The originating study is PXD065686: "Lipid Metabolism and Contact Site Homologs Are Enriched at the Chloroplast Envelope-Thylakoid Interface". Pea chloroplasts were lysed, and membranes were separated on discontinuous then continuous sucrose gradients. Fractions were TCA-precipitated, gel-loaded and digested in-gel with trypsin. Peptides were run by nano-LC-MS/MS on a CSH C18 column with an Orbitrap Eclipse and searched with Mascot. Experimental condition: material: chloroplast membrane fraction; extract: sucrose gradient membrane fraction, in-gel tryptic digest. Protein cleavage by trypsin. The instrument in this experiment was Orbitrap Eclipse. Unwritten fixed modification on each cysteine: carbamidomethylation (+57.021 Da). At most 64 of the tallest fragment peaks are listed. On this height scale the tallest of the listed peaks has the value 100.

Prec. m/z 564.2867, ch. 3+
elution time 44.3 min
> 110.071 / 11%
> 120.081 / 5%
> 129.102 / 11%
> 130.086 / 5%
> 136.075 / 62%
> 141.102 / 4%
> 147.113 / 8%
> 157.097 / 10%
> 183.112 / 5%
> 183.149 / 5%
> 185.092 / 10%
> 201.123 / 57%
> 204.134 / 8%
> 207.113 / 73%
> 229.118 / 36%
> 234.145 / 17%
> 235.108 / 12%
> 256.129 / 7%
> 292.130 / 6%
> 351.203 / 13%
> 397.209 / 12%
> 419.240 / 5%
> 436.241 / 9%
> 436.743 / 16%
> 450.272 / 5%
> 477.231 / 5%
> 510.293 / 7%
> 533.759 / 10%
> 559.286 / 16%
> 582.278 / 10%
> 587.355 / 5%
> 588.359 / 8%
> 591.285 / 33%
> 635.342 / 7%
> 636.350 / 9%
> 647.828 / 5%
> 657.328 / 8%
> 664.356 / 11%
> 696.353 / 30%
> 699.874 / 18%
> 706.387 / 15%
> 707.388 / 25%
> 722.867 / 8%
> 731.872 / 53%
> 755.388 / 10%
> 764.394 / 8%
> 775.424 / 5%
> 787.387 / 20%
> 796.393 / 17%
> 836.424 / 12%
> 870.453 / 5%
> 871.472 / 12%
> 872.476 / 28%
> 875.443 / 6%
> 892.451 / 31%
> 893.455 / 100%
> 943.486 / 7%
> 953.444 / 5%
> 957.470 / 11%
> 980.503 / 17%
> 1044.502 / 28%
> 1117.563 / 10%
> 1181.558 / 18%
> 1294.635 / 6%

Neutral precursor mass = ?
1689.838 Da, obtained as 3 × (m/z − 1.00728).

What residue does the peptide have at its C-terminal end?
Lysine (K)

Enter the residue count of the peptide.
Residue count: 15.

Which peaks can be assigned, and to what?
110.071 imm H | 129.102 y1-H2O+ | 130.086 y1-NH3+ | 136.075 imm Y | 147.113 y1+ | 201.123 a2+ | 229.118 b2+ | 234.145 y2+ | 397.209 b4+ | 419.240 internal APIH | 510.293 b5+ | 582.278 b11-H2O++ | 591.285 b11++ | 647.828 b12++ | 657.328 y5+ | 664.356 y12-CH4SO++ | 696.353 y12++ | 699.874 y13-CH4SO++ | 722.867 y13-H2O++ | 731.872 y13++ | 764.394 y14-CH4SO++ | 787.387 y14-H2O++ | 796.393 y14++ | 957.470 y8+ | 980.503 y9-CH4SO+ | 1044.502 y9+ | 1117.563 y10-CH4SO+ | 1181.558 b11+ | 1294.635 b12+

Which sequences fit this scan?
VEAPIHSSNVM(+15.99)LYSK (confidence 0.99)

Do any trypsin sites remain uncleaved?
No missed cleavages.

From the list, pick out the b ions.
b2, b4, b5, b11 and b12.